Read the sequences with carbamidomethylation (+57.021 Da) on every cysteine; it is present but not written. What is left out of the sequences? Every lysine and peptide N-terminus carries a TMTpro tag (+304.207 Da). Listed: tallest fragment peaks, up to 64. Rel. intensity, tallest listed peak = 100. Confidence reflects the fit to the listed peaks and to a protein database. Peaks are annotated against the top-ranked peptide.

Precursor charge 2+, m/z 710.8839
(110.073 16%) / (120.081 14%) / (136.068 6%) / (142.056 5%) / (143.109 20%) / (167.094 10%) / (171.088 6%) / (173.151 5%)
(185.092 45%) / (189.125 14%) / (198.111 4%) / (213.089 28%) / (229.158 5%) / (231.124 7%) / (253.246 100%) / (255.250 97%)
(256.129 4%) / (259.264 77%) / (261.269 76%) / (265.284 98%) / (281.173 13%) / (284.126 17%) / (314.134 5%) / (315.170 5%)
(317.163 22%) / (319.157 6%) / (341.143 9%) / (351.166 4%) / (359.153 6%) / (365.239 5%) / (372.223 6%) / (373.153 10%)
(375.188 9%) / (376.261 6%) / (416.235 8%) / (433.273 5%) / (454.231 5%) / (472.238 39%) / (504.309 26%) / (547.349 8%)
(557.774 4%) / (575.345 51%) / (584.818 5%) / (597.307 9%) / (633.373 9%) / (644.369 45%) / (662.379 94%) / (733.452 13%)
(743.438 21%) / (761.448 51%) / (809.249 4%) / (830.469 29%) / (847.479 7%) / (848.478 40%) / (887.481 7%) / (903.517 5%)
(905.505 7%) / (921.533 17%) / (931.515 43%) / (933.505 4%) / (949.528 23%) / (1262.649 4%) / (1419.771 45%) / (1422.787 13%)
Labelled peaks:
* 189.125 = y2 +GL
* 375.188 = y4 +DA
* 472.238 = y5 +P
* 433.273 = b2 +AG
* 504.309 = b3 +A
* 575.345 = b4 +A
* 662.379 = b5 +S
* 761.448 = b6 +V
* 848.478 = b7 +S
* 949.528 = b8 +T
* 454.231 = y5-H2O
* 644.369 = b5-H2O
* 743.438 = b6-H2O
* 830.469 = b7-H2O
* 931.515 = b8-H2O
* 547.349 = a4
* 733.452 = a6
* 921.533 = a8
* 284.126 = internal PDA
* 314.134 = internal TPD
* 341.143 = internal PDAG
Ranked matches:
1. AGAASVSTPDAGL (firm, 99%)
Mods: only the fixed ones; Monoisotopic mass: 1419.7530 Da; Mass error: +0.2 ppm; Intensity explained: 40%; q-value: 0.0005; Protein: AHNAK nucleoprotein (Ahnak, A0A8C2LTR9); Location: 138-150; Organism: Cricetulus griseus; Order not fixed by the main ion series: A1-G2, D10-A11, G12-L13

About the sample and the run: The sample derives from Cricetulus griseus. The protein sample was treated with trypsin for digestion. Run on timsTOF Pro.